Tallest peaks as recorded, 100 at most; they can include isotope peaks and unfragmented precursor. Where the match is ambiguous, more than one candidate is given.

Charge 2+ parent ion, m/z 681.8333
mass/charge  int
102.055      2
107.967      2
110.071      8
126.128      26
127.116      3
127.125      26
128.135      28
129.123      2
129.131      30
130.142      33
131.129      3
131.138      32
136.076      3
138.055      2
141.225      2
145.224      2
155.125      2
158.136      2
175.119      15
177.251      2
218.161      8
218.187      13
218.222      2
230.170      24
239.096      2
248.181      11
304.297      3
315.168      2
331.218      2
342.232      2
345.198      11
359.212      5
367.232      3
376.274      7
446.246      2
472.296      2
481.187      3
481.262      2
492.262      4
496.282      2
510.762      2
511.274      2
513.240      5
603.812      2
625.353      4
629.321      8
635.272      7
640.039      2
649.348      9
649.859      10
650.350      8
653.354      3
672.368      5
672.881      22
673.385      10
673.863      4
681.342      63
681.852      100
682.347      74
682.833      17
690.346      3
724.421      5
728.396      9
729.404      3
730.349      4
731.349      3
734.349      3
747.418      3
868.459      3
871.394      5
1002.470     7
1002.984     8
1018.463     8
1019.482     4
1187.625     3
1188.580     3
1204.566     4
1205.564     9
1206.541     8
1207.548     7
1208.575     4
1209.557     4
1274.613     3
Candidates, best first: {"[TMT6plex]-DFHVHC[Carbamidomethyl]YR": 0.99}
Calculated mass: 1361.6502 Da
Intensity explained: 36%
Bonds covered: 6 of 7
Protein: Lipoma-preferred partner homolog (Lpp, Q5XI07)
Taxon: Rattus norvegicus
Peak labels: 130.142 tag reporter, 131.138 tag reporter, 129.131 tag reporter, 128.135 tag reporter, 126.128 tag reporter, 127.125 tag reporter, 230.170 cleaved tag, 175.119 y(1), 345.198 b(1), 728.396 b(4), 110.071 immonium H, 629.321 b(3), 1018.463 y(7), 635.272 y(4), 513.240 b(6)²⁺, 871.394 y(6), 492.262 b(2), 734.349 y(5), 729.404 b(4) iso1, 136.076 immonium Y, 481.187 y(3)-NH3

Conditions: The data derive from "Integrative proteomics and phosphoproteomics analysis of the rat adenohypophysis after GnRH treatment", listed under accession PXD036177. Organism: Rattus norvegicus. Experimental condition: material: adenohypophysis; multiplexed conditions: negative control and GnRH (gonadorelin) treated. Proteolysis: trypsin. Measured on Q Exactive HF (HCD).